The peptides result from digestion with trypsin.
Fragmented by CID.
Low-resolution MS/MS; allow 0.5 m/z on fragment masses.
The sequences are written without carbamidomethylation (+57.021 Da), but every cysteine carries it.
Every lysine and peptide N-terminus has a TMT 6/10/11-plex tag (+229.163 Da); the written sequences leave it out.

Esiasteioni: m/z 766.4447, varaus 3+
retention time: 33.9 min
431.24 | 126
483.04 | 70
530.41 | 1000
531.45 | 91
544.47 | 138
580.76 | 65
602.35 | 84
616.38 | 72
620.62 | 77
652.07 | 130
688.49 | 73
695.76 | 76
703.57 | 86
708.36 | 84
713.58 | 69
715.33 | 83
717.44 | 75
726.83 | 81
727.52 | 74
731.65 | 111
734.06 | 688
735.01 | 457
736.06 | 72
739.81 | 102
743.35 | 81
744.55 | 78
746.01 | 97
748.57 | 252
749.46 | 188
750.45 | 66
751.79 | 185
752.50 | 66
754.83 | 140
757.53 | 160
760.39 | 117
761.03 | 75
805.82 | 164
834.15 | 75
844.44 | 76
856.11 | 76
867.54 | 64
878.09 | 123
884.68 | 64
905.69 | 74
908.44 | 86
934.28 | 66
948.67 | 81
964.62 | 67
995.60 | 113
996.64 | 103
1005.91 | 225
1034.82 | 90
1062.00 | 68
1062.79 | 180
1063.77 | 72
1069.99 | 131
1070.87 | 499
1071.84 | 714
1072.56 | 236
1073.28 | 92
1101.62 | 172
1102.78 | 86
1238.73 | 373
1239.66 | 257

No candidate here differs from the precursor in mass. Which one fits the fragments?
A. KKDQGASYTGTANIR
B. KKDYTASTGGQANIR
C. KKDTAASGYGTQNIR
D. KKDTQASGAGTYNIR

Option: C; peptide: KKDTAASGYGTQNIR. Matching the b and y ions to the spectrum gives 7 for A, 7 for B, 16 for C and 8 for D.

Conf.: 0.99
Annotated peaks:
y4	530.41
y6	688.49
y8	908.44
y9	995.60
y12	1238.73
y14²⁺	856.11
b6²⁺	652.07
b7²⁺	695.76
b9²⁺	805.82
b10²⁺	834.15
b11²⁺	884.68
b12²⁺	948.67
b13²⁺	1005.91
y4 13C	531.45
y12 13C	1239.66